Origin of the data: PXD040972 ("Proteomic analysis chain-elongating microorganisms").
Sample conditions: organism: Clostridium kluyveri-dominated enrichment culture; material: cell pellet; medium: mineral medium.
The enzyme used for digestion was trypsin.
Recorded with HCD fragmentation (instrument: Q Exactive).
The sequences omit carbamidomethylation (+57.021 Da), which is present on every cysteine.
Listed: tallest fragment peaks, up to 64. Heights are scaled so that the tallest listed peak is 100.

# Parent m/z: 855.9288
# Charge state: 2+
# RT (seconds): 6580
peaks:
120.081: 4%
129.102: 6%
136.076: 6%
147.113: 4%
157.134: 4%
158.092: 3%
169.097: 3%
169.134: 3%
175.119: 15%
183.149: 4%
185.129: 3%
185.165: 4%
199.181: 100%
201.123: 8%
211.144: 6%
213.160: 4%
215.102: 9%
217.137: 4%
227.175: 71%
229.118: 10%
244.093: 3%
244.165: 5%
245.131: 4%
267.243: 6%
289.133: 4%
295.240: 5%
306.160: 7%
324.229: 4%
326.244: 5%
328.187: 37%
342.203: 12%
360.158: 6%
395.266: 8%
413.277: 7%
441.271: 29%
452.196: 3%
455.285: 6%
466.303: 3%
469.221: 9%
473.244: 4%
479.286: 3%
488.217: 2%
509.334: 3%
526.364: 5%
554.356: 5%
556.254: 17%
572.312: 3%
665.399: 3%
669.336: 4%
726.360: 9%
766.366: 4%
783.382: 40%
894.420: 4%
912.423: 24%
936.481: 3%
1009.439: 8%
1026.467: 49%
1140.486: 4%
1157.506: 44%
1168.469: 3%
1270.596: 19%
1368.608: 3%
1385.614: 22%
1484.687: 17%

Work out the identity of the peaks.
* 199.181 = a2
* 227.175 = b2
* 1026.467 = y9
* 1157.506 = y10
* 783.382 = y7
* 328.187 = IVD internal
* 441.271 = b4
* 912.423 = y8
* 1385.614 = y12
* 1270.596 = y11
* 1484.687 = y13
* 556.254 = y4
* 175.119 = y1
* 229.118 = DL internal
* 469.221 = y3
* 726.360 = y6
* 215.102 = VD internal
* 1009.439 = y9-NH3
* 201.123 = LS internal
* 413.277 = a4
* 306.160 = y2
* 360.158 = DLM internal
* 136.076 = imm Y
* 554.356 = b5
* 326.244 = b3
* 669.336 = y5
* 245.131 = LM internal
* 894.420 = y8-H2O
* 213.160 = IV internal
* 289.133 = y2-NH3
* 185.165 = IV-CO internal
* 217.137 = LM-CO internal
* 1140.486 = y10-NH3
* 158.092 = y1-NH3
* 244.093 = NE internal
* 452.196 = y3-NH3
* 488.217 = LMNE internal

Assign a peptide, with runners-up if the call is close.
LIVDLMNEGGLSYMR (confidence 99%)

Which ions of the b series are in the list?
b2, b3, b4 and b5.

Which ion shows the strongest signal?
The ion a2 gives the peak at m/z 199.181; it corresponds to the first 2 residues (LI), charge 1+, minus CO.